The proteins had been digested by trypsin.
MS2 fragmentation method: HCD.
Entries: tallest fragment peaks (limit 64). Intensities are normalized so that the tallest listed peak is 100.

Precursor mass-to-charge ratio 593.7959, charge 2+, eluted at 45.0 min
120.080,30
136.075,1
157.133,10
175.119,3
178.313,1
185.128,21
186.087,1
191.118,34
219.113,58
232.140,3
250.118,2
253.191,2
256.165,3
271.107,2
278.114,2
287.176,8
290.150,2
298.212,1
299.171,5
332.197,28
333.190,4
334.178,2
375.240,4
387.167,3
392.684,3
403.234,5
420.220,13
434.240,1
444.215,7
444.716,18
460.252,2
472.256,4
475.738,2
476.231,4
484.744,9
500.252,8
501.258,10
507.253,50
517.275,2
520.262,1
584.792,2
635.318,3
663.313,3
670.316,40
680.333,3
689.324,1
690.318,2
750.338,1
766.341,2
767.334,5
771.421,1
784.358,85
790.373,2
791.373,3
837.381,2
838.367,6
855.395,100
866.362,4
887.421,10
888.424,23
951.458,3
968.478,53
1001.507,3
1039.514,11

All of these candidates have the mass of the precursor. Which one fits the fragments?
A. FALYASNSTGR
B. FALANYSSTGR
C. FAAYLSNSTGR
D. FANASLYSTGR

It is B, FALANYSSTGR. The counts of b and y ions that match are 11 for A, 17 for B, 10 for C and 9 for D.

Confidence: secure, 99%
Explained peaks:
* 120.080 = immonium F
* 136.075 = immonium Y
* 175.119 = y1
* 186.087 = int. AN
* 191.118 = a2
* 219.113 = b2
* 232.140 = y2
* 250.118 = int. NY-CO
* 256.165 = int. ALA
* 278.114 = int. NY
* 299.171 = int. LAN
* 332.197 = b3
* 333.190 = y3
* 375.240 = a4
* 392.684 = y7++
* 403.234 = b4
* 420.220 = y4
* 475.738 = y9-H2O++
* 476.231 = y9-NH3++
* 484.744 = y9++
* 500.252 = b5-NH3
* 507.253 = y5
* 517.275 = b5
* 520.262 = y10++
* 584.792 = p-H2O++
* 663.313 = b6-NH3
* 670.316 = y6
* 766.341 = y7-H2O
* 767.334 = y7-NH3
* 784.358 = y7
* 837.381 = b8-NH3
* 838.367 = y8-NH3
* 855.395 = y8
* 951.458 = y9-NH3
* 968.478 = y9
* 1039.514 = y10
Further peaks fit a co-eluting peptide: IALPTNDGEVR [z=2] - b2 185.128, b3 298.212, y4 460.252, y6 689.324, y7 790.373, y8 887.421